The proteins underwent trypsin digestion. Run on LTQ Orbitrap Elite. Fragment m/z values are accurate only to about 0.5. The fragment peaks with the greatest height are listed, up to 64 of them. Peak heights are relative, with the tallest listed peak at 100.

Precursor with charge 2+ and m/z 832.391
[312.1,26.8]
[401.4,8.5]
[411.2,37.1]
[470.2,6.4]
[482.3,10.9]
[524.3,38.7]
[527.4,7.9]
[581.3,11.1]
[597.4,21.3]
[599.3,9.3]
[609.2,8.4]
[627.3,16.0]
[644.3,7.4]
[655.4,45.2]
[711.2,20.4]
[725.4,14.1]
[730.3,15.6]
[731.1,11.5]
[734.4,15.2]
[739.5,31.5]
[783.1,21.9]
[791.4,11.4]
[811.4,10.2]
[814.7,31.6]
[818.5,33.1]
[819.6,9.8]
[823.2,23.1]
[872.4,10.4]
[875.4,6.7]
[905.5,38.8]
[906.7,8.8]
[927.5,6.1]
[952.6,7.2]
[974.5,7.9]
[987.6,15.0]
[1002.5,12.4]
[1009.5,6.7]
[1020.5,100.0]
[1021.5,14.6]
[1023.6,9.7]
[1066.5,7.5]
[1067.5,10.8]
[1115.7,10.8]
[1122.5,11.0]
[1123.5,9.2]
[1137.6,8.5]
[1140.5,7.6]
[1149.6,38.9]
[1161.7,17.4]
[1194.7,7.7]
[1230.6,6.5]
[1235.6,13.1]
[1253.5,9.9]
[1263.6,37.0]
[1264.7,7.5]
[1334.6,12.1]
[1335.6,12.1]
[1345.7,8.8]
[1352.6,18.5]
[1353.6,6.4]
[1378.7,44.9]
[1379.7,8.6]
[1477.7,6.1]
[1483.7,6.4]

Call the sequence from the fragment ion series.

The precursor ion at m/z 832.391 carries charge 2+, so its neutral mass is 1662.767 Da.

With water plus a proton (19.018) as the starting point, the y ladder from the C-terminus reads:
y2 312.1: +293.1 = a gap (could be H + R, in either order)
y3 411.2: +99.1 = V
y4 524.3: +113.1 = L/I
y5 655.4: +131.1 = M
y6 818.5: +163.1 = Y
y7 905.5: +87.0 = S
y8 1020.5: +115.0 = D
y9 1149.6: +129.1 = E
y10 1263.6: +114.0 = N
y11 1378.7: +115.1 = D
y12 1477.7: +99.0 = V
The gap from the last y ion to the whole peptide (MH+) is 186.1, which corresponds to a gap (could be W, or A + D, or E + G, or S + V, in either order)

b series, N-terminal residue first, counted from a proton (1.007):
b? 401.4: +400.4 = an open gap
b? 644.3: +242.9 = a gap (could be D + K/Q, or E + N, or G + W, or R + S, in either order)
b? 1009.5: +365.2 = an open gap
b? 1140.5: +131.0 = M
b? 1253.5: +113.0 = L/I
b? 1352.6: +99.1 = V
b? 1483.7: +131.1 = M
From: last b ion; to: whole peptide (MH+ - H2O); difference: 162.1 = an open gap

Reading, N- to C-terminus: [gap 186.1]VDNEDSYMLVM[gap 162.1] (unresolved stretches are given as masses). Leu and Ile weigh the same, so both are written L.

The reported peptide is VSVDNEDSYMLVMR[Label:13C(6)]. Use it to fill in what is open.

186.1 = VS (calculated 186.100)
162.1 = R[Label:13C(6)] (calculated 162.121)
Calculated mass 1662.769 Da; observed 1662.767 Da.

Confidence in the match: 99%
Fragment ions: 312.1 (y2); 401.4 (b4); 411.2 (y3); 524.3 (y4); 627.3 (b6-NH3); 644.3 (b6); 655.4 (y5); 730.3 (y12-H2O++); 739.5 (y12++); 783.1 (y13++); 818.5 (y6); 819.6 (y6 isotope); 905.5 (y7); 906.7 (y7 isotope); 1002.5 (y8-H2O); 1009.5 (b9); 1020.5 (y8); 1021.5 (y8 isotope); 1122.5 (b10-H2O); 1123.5 (b10-H2O isotope); 1140.5 (b10); 1149.6 (y9); 1235.6 (b11-H2O); 1253.5 (b11); 1263.6 (y10); 1264.7 (y10 isotope); 1334.6 (b12-H2O); 1335.6 (b12-NH3); 1352.6 (b12); 1353.6 (b12 isotope); 1378.7 (y11); 1379.7 (y11 isotope); 1477.7 (y12); 1483.7 (b13)